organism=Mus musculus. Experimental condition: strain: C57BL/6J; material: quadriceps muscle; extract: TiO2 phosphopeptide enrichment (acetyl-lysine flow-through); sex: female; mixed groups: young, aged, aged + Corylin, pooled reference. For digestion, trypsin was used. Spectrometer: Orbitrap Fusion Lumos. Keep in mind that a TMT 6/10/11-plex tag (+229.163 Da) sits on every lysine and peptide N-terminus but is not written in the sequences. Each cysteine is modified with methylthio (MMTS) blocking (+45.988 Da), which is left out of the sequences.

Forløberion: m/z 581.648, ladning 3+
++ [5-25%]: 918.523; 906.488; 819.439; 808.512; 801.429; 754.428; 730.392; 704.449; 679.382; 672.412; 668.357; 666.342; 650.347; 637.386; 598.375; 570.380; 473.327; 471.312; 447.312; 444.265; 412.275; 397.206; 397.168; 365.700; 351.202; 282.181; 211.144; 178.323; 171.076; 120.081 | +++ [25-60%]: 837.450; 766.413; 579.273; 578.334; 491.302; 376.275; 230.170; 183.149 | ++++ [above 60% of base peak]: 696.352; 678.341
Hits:
#1 S[+79.9663]ISVPIASTSDK (99%)
Modifications: phosphorylation on S1; Elemental formula: C67[13C]8H130N15[15N]2O27P; Theoretical neutral mass: 1741.9269 Da; Share of listed intensity explained: 79%; Bonds covered: 8 of 11; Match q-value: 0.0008; Cleavage: one end was not made by the enzyme; Order taken from the database: I2-V4, P5-I6
Explained peaks: internal PI-CO = 183.149, internal PI = 211.144, whole tag = 230.170, internal PIA = 282.181, y1 = 376.275, b1 = 397.168, b2-H3PO4 = 412.275, y2 = 491.302, y3 = 578.334, b3-H2O = 579.273, b4-H3PO4 = 598.375, a4 = 668.357, b4-H2O = 678.341, y4 = 679.382, b4 = 696.352, y5 = 766.413, b6-H3PO4 = 808.512, y6-H2O = 819.439, y6 = 837.450, b6 = 906.488